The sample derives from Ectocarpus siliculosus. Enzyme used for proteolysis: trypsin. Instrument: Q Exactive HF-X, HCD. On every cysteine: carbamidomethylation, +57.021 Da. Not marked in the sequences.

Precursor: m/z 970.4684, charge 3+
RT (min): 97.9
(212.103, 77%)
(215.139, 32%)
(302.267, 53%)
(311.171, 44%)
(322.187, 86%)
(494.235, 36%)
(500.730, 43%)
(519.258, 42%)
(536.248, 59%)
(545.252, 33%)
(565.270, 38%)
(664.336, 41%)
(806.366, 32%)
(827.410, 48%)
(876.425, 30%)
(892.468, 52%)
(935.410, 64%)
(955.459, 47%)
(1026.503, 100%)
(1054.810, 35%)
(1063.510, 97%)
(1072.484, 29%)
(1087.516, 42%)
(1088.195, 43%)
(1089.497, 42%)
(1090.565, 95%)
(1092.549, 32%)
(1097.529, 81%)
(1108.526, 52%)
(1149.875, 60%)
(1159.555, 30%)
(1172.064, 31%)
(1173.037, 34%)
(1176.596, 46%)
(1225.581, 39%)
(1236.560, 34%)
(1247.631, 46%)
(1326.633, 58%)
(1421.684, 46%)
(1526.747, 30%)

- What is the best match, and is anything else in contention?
  QVM(+15.99)REDAATAFFSLTQAAQYVAGDFR - 0.99

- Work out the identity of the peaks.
  215.139 int(LT); 311.171 b3-CH4SO; 322.187 y2; 494.235 y4; 500.730 b9-H2O++; 536.248 b10-H2O++; 545.252 b10++; 565.270 y5; 664.336 y6; 827.410 y7; 955.459 y8; 1026.503 y9; 1072.484 b10-NH3; 1089.497 b10; 1097.529 y10; 1225.581 y11; 1236.560 b11; 1326.633 y12; 1526.747 y14

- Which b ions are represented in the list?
  b10 and b11.

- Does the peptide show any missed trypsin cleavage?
  It contains 1, located after R4.

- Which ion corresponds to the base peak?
  m/z 1026.503 is assigned as y9, that is, the last 9 residues (AQYVAGDFR), charge 1+.

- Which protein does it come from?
  Uncharacterized protein (Esi_0016_0133, D7FLL6), residues 53 to 78.